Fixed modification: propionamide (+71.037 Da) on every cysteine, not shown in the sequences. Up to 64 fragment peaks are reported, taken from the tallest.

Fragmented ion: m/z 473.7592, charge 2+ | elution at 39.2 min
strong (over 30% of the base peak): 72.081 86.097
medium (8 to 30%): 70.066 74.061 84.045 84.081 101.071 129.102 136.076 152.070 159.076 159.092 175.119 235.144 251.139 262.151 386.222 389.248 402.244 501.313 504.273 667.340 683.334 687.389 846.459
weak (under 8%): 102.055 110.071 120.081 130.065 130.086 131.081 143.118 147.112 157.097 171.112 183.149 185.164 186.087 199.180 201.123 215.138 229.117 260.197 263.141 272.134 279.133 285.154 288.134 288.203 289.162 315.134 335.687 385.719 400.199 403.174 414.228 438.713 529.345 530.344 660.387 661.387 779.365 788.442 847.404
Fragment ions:
ion	m/z
y1+ +R	175.12
y2+ +N	289.16
y3+ +I	402.24
y4+ +V	501.31
y5+ +W	687.39
y6+ +T	788.44
b2+ +TG	159.08
y2-NH3+	272.13
y5-NH3++	335.69
y6-H2O++	385.72
y7-H2O++	414.23
a1+	74.06
a2+	131.08
internal-TW	288.13
immonium V	72.08
immonium L/I	86.10
immonium W	159.09
Peptide: TGTWVINR
How sure: almost certain
Close rivals: n/a
Mods: none; Elemental formula: C42H67N13O12; Theoretical neutral mass: 945.5032 Da; Precursor error: +0.7 ppm; Intensity explained: 42%; Backbone bonds with an ion: 6 of 7; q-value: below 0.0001; From protein: Flavin-containing monooxygenase (FMO4, G5E5J8); Organism: Bos taurus; Neutral mass: 945.504 Da; Stretches of unproven order: T1-G2

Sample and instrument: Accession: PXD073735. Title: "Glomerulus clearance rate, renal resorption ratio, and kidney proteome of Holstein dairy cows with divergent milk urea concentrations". The sample is from Bos taurus. Sample details: strain: German Holstein; material: kidney cortex and medulla; medium: total mixed ration, 15% crude protein. The digestion used trypsin. Instrument | Q Exactive HF.